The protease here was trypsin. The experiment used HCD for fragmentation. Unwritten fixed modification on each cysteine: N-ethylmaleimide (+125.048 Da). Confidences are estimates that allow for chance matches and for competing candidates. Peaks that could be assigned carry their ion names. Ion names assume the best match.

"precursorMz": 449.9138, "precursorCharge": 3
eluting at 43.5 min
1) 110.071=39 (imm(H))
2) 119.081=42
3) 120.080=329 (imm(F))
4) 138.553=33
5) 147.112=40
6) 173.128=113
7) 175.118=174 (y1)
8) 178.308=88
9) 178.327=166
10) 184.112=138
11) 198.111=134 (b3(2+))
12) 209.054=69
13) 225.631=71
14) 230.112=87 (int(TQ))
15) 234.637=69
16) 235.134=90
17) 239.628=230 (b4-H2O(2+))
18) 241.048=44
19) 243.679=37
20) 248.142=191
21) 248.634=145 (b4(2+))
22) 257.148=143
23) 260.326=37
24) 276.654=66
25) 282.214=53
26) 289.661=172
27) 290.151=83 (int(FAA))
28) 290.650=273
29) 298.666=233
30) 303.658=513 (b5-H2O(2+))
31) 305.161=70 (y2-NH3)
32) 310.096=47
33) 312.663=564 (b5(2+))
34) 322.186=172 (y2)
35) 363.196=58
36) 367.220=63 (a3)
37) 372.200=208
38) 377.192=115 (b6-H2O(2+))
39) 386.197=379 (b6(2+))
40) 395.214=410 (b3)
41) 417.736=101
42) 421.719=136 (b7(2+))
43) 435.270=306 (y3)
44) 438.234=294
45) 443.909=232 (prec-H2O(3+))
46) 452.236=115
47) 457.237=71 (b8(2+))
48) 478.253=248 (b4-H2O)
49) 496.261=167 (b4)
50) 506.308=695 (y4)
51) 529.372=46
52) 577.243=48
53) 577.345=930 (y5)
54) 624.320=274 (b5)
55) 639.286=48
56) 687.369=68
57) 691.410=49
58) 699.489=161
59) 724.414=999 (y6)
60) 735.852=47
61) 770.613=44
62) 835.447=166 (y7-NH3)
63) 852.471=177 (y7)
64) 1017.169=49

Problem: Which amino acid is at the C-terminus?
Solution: Arginine, symbol R.

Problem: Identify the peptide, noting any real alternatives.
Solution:
#1 RTHTQFAALFR 0.99